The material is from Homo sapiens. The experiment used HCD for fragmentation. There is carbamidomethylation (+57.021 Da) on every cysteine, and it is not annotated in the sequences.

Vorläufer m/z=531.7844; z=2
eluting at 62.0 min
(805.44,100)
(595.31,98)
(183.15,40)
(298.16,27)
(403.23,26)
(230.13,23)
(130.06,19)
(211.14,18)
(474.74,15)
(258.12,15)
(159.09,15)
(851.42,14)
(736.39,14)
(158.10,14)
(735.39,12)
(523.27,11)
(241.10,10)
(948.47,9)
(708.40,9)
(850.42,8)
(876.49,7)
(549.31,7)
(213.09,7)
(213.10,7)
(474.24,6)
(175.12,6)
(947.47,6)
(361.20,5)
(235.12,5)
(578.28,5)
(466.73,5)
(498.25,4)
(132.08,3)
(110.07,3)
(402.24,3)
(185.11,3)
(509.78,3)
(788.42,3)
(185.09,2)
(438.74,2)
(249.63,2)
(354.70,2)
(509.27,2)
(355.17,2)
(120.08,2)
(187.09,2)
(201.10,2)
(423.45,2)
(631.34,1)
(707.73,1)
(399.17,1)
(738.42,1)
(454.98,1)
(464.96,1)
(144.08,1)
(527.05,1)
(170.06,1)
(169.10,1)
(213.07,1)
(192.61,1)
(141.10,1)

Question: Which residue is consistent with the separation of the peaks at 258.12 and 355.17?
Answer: They sit 97.05 apart, and that matches proline (P) (residue mass 97.05).

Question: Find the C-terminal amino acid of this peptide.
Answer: Arginine (R).

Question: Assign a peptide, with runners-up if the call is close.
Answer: WAPLPHWR
ID confidence: high

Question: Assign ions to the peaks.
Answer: y1 (175.12) | y2 (361.20) | y3 (498.25) | y4 (595.31) | y4²⁺ (298.16) | y5 (708.40) | y5²⁺ (354.70) | y6 (805.44) | y6²⁺ (403.23) | y7 (876.49) | y7²⁺ (438.74) | b2 (258.12) | b3 (355.17) | y4-NH3 (578.28) | y6-NH3 (788.42) | a2 (230.13) | precursor-NH3²⁺ (523.27) | AP-CO internal (141.10) | AP internal (169.10) | PL-CO internal (183.15) | PL internal (211.14) | PH internal (235.12) | PLPHW internal (631.34) | imm. H (110.07) | imm. W (159.09)